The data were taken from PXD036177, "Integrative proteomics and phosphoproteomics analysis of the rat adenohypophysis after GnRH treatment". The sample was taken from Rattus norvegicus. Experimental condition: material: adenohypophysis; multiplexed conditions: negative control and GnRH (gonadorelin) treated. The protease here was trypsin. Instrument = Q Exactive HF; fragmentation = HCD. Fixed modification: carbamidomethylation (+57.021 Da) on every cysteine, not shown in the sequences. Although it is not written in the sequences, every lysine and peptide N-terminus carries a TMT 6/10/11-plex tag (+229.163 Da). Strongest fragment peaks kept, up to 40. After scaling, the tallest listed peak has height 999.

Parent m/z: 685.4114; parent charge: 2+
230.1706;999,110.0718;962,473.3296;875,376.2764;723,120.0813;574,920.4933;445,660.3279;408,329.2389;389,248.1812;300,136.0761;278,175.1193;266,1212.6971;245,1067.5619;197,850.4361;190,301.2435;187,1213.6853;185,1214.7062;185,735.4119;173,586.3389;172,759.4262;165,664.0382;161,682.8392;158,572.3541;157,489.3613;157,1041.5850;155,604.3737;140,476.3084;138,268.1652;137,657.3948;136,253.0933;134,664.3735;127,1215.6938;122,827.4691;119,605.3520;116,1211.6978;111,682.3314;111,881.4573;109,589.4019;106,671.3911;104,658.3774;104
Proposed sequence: VFEEFLK 98%
Modified residues: only the fixed ones | Molecular formula: C61[13C]8H106N10[15N]2O16 | Explained intensity: 34% | Precursor neutral mass: 1368.808 Da | Termini: one end was not made by the enzyme | Order taken from the database: E4-F5
Fragment ions: F immonium (120.0813), whole tag (230.1706), a(1) (301.2435), b(1) (329.2389), y(1) (376.2764), b(2) (476.3084), y(2) (489.3613), b(3) (605.3520), b(5) (881.4573), y(6) (1041.5850)